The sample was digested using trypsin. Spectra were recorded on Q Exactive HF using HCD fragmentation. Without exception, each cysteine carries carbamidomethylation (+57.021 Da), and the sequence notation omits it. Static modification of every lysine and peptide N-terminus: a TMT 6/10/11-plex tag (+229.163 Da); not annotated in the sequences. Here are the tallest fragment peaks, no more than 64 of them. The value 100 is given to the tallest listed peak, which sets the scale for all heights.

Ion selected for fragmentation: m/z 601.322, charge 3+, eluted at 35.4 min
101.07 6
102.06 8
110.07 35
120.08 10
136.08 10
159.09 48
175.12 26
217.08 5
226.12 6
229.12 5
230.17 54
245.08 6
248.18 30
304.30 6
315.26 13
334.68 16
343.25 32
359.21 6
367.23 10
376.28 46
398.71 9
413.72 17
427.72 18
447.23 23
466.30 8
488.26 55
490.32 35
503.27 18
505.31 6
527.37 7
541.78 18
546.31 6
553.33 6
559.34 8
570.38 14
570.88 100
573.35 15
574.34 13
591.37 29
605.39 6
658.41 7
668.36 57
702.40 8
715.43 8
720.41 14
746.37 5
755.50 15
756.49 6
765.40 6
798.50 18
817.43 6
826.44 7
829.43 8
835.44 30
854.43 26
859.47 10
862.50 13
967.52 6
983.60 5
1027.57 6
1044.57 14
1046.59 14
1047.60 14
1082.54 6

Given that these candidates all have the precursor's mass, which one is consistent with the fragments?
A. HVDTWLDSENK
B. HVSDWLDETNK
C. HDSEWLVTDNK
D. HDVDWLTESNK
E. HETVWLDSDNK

Result: B, HVSDWLDETNK.

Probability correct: 99%
Marked peaks: 376.28 (y1) | 490.32 (y2) | 591.37 (y3) | 720.41 (y4) | 835.44 (y5) | 367.23 (b1) | 466.30 (b2) | 553.33 (b3) | 668.36 (b4) | 334.68 (b4^2+) | 854.43 (b5) | 427.72 (b5^2+) | 967.52 (b6) | 1082.54 (b7) | 541.78 (b7^2+) | 573.35 (y3-H2O) | 574.34 (y3-NH3) | 702.40 (y4-H2O) | 817.43 (y5-H2O) | 217.08 (int DE-CO) | 229.12 (int LD) | 245.08 (int DE) | 102.06 (Imm-E) | 110.07 (Imm-H) | 159.09 (Imm-W) | 230.17 (whole tag)